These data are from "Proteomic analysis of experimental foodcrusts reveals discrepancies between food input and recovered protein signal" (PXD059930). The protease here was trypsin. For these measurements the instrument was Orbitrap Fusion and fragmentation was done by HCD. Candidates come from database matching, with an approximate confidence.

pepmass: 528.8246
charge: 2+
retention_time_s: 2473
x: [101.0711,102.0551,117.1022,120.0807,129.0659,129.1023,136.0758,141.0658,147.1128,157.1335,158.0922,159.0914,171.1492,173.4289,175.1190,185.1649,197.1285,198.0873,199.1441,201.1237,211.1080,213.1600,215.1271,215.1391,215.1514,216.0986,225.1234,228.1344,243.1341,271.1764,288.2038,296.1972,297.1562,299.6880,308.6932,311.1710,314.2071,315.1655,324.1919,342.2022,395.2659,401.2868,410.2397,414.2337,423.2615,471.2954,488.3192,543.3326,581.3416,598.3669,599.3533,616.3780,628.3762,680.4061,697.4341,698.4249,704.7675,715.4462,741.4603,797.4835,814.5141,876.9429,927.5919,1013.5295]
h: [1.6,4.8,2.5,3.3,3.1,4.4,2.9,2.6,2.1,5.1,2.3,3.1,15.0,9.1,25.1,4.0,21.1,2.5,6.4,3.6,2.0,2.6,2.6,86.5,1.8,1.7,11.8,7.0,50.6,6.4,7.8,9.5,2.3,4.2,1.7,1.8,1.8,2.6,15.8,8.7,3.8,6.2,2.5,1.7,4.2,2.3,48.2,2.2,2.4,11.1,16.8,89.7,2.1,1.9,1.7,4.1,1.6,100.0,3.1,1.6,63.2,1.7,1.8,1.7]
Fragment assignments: y6 (715.4462), y5 (616.3780), a2 (215.1391), y7 (814.5141), b2 (243.1341), y4 (488.3192), y1 (175.1190), y5-17 (599.3533), b3-18 (324.1919), internal-VV-28 (171.1492), b2-18 (225.1234), y5-18 (598.3669), b3 (342.2022), y2 (288.2038), internal-VQ (228.1344), y2-17 (271.1764), internal-VV (199.1441), y3 (401.2868), a1 (102.0551), y5-18^2 (299.6880), b4-18 (423.2615), y6-17 (698.4249), internal-LV-28 (185.1649), internal-SL (201.1237), internal-VQS (315.1655), internal-LV (213.1600), internal-QS-18 (198.0873), y1-17 (158.0922), internal-VQS-18 (297.1562), y4-17 (471.2954), a3 (314.2071), y8 (927.5919), internal-QS (216.0986), y5^2 (308.6932), y6-18 (697.4341), internal-VVQS (414.2337), immonium Q (101.0711), y7-17 (797.4835)
Potential peptides: {"ELVVQSLLR": "99%"}
Mods: none
Molecular formula: C47H85N13O14
Calculated mass: 1055.6339 Da
Precursor error: +0.7 ppm
Cleavages seen: 8 of 8
Protein: V-type H(+)-ATPase subunit E (H(+)-ATPase, Q9FEH7)
Location: 109-117
Species: Beta vulgaris
Precursor neutral mass: 1055.635 Da
Residues the ladder does not order: none